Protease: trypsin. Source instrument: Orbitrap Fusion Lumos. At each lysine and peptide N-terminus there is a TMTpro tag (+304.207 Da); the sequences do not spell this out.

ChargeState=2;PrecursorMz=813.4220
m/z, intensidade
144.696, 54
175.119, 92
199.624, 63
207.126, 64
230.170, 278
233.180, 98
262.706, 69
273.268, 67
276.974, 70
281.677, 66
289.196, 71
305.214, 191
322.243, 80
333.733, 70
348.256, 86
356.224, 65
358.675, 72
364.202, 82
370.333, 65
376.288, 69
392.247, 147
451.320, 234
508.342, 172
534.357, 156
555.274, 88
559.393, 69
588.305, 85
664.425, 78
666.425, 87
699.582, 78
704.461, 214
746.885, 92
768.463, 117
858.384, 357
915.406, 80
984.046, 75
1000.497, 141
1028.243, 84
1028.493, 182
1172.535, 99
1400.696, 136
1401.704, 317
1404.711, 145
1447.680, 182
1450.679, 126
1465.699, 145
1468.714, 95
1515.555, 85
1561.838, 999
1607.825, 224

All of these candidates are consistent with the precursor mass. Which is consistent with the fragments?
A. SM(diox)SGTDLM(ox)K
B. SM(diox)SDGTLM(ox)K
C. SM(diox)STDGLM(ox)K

Choice C (SM(diox)STDGLM(ox)K).

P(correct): 90%
Labelled peaks: [(305.214, "whole tag"), (392.247, "b1"), (451.320, "y1"), (534.357, "y2-CH4SO"), (555.274, "b2"), (704.461, "y4-CH4SO"), (768.463, "y4"), (858.384, "b5"), (915.406, "b6"), (1000.497, "a7"), (1028.493, "b7")]